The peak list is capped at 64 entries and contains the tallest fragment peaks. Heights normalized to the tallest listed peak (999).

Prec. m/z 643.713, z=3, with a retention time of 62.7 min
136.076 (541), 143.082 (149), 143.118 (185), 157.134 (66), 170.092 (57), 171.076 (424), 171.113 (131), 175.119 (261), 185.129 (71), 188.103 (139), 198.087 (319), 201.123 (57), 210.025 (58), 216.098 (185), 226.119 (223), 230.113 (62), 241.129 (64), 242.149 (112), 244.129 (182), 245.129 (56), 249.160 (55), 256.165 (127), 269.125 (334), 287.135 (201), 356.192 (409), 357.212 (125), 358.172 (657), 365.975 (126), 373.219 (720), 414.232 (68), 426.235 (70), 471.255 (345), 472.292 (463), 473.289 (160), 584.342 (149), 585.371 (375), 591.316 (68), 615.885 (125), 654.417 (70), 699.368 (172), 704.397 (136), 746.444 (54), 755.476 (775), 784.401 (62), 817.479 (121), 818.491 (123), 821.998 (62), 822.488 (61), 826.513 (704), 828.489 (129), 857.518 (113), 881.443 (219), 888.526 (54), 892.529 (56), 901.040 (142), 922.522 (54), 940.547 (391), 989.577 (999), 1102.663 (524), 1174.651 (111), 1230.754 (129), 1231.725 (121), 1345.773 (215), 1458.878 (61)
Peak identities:
ion	m/z
y1 +R	175.119
y3 +PT	373.219
y4 +V	472.292
y5 +L	585.371
y7 +LG	755.476
y8 +A	826.513
y9 +Y	989.577
y10 +L	1102.663
y11 +K	1230.754
y11++	615.885
y12 +D	1345.773
y13 +L	1458.878
y15++ +AL	821.998
y16++ +A	857.518
y17++ +S	901.040
b2 +[+57.0215]-AS	216.098
b3 +A	287.135
b4 +A	358.172
b5 +L	471.255
b6 +L	584.342
b7 +D	699.368
b8++ +K	414.232
b9 +L	940.547
b11 +YA	1174.651
y3-NH3	356.192
y17-NH3++	892.529
b2-H2O	198.087
b3-H2O	269.125
a2	188.103
AA internal	143.082
LG-CO internal	143.118
AL-CO internal	157.134
LG internal	171.113
AL internal	185.129
SAA internal	230.113
ALG internal	242.149
DK internal	244.129
AAL internal	256.165
LDK internal	357.212
immonium Y	136.076
Peptide candidates:
#1 [+57.0215]-ASAALLDKLYALGLVPTR	90%
Formula: C88H149N23O25
Matched intensity: 81%
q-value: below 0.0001
Taxon: Homo sapiens
Residues the ladder does not order: L12-G13, P16-T17

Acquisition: The sample derives from Homo sapiens. Conditions of this sample: strain: HEK293T; material: cells; treatment: paclitaxel (mitotic arrest); time: mitosis; medium: DMEM with 10% fetal bovine serum; extract: anti-FLAG immunoprecipitation, in-gel digest. The digestion used trypsin. Fragment spectra were generated by HCD and measured on Q Exactive HF.